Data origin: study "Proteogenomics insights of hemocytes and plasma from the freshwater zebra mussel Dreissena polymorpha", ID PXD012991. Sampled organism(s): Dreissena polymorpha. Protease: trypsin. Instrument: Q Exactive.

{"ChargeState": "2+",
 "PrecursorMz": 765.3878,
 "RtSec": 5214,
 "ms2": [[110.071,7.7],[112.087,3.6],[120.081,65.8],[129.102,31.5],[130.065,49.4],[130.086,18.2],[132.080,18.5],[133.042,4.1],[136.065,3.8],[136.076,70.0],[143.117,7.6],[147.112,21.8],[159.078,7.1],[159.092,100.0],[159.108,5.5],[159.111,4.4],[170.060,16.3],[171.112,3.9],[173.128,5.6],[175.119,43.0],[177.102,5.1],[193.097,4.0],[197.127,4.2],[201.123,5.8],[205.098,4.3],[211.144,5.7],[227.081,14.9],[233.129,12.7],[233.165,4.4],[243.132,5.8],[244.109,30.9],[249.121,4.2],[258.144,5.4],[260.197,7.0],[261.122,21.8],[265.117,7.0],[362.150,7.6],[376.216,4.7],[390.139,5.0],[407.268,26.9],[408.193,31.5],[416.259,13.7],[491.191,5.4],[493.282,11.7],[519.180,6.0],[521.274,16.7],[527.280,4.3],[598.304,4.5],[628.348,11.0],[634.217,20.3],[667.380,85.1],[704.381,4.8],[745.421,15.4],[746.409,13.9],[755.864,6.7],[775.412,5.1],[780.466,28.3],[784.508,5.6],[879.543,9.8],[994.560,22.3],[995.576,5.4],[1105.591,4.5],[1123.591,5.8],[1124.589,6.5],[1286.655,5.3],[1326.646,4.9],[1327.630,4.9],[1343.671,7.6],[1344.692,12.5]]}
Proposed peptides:
  WGYEDVLPYFLK	near certain, 99%
Modifications: none
Monoisotopic mass: 1528.7602 Da
Bond coverage: 10 of 11
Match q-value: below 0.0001
From protein: Glucose-methanol-choline oxidoreductase N-terminal domain-containing protein (DPMN_187058, A0A9D4I752)
Protein positions: 154-165
Species: Dreissena polymorpha
Measured neutral mass: 1528.761 Da
Residues the ladder does not order: P8-Y9
Explained peaks:
  120.081 imm(F)
  129.102 y1-H2O
  130.086 y1-NH3
  136.076 imm(Y)
  147.112 y1
  159.092 imm(W)
  211.144 internal LP
  233.129 internal PY-CO
  244.109 b2
  260.197 y2
  261.122 internal PY
  407.268 y3
  408.193 internal PYF
  521.274 internal LPYF
  667.380 y5
  780.466 y6
  879.543 y7
  994.560 y8
  1105.591 y9-H2O
  1123.591 y9
  1124.589 y9 13C
  1286.655 y10
  1326.646 y11-NH3
  1343.671 y11